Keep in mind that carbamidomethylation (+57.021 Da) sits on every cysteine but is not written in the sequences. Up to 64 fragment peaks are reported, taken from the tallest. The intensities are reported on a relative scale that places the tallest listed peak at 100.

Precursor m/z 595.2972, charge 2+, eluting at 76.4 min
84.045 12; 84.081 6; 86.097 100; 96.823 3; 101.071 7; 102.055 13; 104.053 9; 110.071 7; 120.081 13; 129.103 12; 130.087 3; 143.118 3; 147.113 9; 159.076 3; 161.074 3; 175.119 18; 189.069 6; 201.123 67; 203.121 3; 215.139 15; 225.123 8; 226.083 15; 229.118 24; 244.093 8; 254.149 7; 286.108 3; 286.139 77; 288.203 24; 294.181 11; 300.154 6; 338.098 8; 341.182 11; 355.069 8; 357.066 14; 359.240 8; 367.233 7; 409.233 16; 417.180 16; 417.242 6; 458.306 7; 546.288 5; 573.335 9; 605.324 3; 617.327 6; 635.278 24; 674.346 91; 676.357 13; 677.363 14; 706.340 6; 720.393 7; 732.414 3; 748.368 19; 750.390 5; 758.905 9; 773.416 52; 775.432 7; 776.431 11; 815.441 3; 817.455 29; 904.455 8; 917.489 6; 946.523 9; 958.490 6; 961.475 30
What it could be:
- DLGMVGAEELR - 99%
Mods: none | Chemical formula: C49H84N14O18S | Calculated monoisotopic mass: 1188.5809 Da | Share of listed intensity explained: 58% | Taxon: Escherichia coli | Stretches of unproven order: D1-L2
Peak assignments: imm(E-H2O) (84.045), imm(L/I) (86.097), imm(E) (102.055), imm(M) (104.053), internal-GM-CO (161.074), y1 (175.119), internal-GM (189.069), a2 (201.123), b2 (229.118), b3 (286.139), y2 (288.203), b4 (417.180), y3 (417.242), y4 (546.288), y5 (617.327), y6 (674.346), y7 (773.416), y8 (904.455), y9 (961.475)

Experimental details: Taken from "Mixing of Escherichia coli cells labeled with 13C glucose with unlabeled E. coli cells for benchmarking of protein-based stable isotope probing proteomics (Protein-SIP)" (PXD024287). The sample comes from Escherichia coli. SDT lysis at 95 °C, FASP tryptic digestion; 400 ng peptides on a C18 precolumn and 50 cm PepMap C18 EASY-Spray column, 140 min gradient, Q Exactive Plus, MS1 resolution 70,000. Sample conditions: strain: K-12; material: cell pellet; medium: M9 minimal medium with glucose. Peptides were produced with trypsin as the protease. The peptide ions were fragmented by HCD; the mass spectrometer was Q Exactive Plus.